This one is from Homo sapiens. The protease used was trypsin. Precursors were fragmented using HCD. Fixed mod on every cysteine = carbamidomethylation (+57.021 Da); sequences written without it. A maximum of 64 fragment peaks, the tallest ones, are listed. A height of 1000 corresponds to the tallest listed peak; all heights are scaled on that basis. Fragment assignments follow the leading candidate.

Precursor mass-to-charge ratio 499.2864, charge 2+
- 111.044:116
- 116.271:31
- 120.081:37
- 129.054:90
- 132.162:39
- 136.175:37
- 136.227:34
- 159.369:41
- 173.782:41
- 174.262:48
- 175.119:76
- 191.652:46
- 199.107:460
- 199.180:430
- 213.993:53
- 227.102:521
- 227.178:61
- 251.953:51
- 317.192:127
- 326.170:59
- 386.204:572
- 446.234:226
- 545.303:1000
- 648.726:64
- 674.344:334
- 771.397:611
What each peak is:
y(1)+ 175.119
internal PQ(deam)-CO 199.107
a(2)+ 199.180
internal PQ(deam) 227.102
b(2)+ 227.178
y(3)+ 317.192
internal PQ(deam)V 326.170
y(7)++ 386.204
y(4)+ 446.234
y(5)+ 545.303
y(6)+ 674.344
y(7)+ 771.397
Possible sequences:
- LLPQ(deam)VEAAR, probability 0.99
PTMs: deamidation on Q4 | Taxon: Homo sapiens | Measured neutral mass: 996.558 Da